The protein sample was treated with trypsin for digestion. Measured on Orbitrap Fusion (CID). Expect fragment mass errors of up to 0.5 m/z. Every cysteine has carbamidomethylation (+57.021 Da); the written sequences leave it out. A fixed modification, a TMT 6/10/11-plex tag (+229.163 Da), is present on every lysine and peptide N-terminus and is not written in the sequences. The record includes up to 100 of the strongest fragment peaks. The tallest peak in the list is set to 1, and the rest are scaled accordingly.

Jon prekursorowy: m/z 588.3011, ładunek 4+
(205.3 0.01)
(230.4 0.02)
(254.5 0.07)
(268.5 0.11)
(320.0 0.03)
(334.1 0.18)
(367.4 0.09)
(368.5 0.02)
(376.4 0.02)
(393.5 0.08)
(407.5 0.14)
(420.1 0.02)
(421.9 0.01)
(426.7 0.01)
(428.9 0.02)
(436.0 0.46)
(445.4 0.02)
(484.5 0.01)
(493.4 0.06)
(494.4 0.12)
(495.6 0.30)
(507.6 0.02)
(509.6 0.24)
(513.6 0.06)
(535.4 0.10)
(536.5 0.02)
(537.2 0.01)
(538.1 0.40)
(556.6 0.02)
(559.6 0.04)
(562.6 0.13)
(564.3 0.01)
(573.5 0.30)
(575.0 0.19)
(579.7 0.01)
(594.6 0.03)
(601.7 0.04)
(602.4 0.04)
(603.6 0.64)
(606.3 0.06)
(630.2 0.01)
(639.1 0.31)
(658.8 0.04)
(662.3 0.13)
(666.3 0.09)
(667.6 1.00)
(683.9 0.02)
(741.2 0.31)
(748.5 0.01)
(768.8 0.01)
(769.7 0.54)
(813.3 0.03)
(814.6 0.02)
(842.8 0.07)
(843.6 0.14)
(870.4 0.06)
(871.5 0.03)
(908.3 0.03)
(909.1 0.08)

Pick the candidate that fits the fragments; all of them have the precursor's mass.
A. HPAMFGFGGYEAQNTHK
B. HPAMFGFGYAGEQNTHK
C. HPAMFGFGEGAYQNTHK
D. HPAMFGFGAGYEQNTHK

HPAMFGFGAGYEQNTHK, choice D. How many b and y ions does each candidate match? 28 for A, 29 for B, 29 for C and 33 for D.

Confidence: very high
Annotation:
ion	m/z
y1 +K	376.4
y5++	428.9
y6++ +E	493.4
y7++ +Y	575.0
y8++ +G	603.6
y9++ +A	639.1
y10++ +G	667.6
y11++ +F	741.2
y11+++	494.4
y12++ +G	769.7
y13+++ +F	562.6
y16+++ +PAM	662.3
b1 +H	367.4
b3 +PA	535.4
b3++	268.5
b4 +M	666.3
b4++	334.1
b5 +F	813.3
b5++	407.5
b6 +G	870.4
b6++	436.0
b7++ +F	509.6
b8++ +G	538.1
b9++ +A	573.5
b1 isotope	368.5
b3 isotope	536.5
b6 isotope	871.5